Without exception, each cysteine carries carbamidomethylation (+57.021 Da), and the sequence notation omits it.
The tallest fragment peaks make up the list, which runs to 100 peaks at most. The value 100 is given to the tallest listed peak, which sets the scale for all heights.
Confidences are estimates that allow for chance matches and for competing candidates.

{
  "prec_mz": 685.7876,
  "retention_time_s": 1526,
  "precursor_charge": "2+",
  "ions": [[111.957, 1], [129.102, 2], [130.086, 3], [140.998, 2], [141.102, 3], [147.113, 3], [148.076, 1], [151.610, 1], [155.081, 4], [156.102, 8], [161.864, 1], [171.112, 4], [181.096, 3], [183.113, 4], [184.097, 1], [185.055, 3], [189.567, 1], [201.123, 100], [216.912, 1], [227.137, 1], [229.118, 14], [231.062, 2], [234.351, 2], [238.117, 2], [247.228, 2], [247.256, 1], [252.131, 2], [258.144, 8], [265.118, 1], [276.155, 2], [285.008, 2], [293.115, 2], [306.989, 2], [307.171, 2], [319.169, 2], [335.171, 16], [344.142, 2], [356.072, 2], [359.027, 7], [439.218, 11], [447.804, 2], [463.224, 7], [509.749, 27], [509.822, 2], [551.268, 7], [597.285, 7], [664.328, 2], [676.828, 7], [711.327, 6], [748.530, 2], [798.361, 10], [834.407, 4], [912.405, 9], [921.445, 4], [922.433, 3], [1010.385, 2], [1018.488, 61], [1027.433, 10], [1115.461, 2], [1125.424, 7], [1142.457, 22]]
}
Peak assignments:
| m/z | ion |
|---|---|
| 147.113 | y1 |
| 276.155 | y2 |
| 439.218 | y3 |
| 597.285 | y5 |
| 711.327 | y6 |
| 798.361 | y7 |
| 912.405 | y8 |
| 1027.433 | y9 |
| 1142.457 | y10 |
| 229.118 | b2 |
| 344.142 | b3 |
| 129.102 | y1-H2O |
| 130.086 | y1-NH3 |
| 258.144 | y2-H2O |
| 1125.424 | y10-NH3 |
| 201.123 | a2 |
| 231.062 | int. DD |
| 265.118 | int. TY |
| 293.115 | int. YE |
Possible identities:
1. DIDDNSNGTYEK (confidence 99%)
Precursor mass error: -2.0 ppm; Bonds covered: 9 of 11; Protein match: Histone-lysine N-methyltransferase 2C (KMT2C, Q8NEZ4); Protein's organism: Homo sapiens; Residues the ladder does not order: D1-I2, G8-T9

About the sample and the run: Sample source (organism): Homo sapiens. Protease used: trypsin. The peptide ions were fragmented by HCD.